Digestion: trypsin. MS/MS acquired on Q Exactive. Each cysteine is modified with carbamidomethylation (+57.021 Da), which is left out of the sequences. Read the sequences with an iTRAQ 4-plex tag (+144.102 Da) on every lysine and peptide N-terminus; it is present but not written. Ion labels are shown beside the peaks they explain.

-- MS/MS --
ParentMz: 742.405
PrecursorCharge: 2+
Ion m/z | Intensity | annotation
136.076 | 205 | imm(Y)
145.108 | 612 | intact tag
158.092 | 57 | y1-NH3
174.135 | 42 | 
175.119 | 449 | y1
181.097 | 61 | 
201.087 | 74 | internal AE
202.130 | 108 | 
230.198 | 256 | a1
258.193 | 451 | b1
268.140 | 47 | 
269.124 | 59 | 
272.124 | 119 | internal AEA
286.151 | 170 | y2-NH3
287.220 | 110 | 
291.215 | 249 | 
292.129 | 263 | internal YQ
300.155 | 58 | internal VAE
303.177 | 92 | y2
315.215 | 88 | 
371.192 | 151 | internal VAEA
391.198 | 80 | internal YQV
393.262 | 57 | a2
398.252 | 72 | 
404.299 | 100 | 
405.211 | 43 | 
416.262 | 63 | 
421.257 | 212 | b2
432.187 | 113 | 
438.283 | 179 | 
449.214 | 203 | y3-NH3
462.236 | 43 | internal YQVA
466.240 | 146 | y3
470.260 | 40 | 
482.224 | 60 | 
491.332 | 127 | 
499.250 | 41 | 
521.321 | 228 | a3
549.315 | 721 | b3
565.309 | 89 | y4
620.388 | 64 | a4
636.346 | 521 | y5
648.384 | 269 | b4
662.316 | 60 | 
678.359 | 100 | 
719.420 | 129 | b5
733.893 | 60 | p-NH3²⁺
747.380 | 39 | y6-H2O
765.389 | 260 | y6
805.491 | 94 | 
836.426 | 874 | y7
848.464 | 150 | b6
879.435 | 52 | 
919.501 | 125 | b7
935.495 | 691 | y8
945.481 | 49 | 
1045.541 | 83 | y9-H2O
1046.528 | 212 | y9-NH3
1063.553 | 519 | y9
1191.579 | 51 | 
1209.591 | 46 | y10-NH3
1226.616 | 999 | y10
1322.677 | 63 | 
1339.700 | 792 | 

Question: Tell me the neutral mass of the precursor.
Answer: The value is 1482.795 Da, the product of (m/z − 1.00728) and 2.

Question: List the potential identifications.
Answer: LYQVAEAVYQR
P(correct): 99%

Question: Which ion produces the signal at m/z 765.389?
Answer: The identity of the m/z 765.389 peak is y6: the last 6 residues (EAVYQR), charge 1+.